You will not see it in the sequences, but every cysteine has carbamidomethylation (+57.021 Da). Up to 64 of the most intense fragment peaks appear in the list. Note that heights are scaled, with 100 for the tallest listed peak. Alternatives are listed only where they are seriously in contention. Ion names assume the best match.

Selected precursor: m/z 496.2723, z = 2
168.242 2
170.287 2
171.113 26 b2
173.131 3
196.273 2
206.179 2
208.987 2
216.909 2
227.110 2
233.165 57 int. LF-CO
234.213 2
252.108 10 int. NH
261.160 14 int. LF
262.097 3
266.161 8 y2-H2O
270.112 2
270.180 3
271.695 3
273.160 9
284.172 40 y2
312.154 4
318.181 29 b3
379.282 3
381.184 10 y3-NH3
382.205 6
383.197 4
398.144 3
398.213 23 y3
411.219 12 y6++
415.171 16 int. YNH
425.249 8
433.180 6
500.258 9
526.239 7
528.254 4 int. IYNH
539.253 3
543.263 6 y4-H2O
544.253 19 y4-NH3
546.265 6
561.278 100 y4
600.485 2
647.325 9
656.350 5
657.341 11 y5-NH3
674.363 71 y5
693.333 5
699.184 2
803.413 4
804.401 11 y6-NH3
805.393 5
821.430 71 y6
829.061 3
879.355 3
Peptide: GLFIYNHK (99%)
Mods: none; Theoretical neutral mass: 990.5287 Da; Precursor error: +1.4 ppm; Cleavages seen: 5 of 7; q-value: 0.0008; From protein: AP-2 complex subunit mu (Ap2m1, P84092); Precursor neutral mass: 990.530 Da; Cleavage: one end was not made by the enzyme; Residues whose order the peaks leave open: G1-L2, H7-K8

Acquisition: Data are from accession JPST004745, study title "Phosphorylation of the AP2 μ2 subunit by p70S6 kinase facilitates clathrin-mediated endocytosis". Source organism: Rattus rattus. Proteins were cut into peptides with trypsin. The instrument was LTQ Orbitrap Elite, and the fragmentation method was HCD.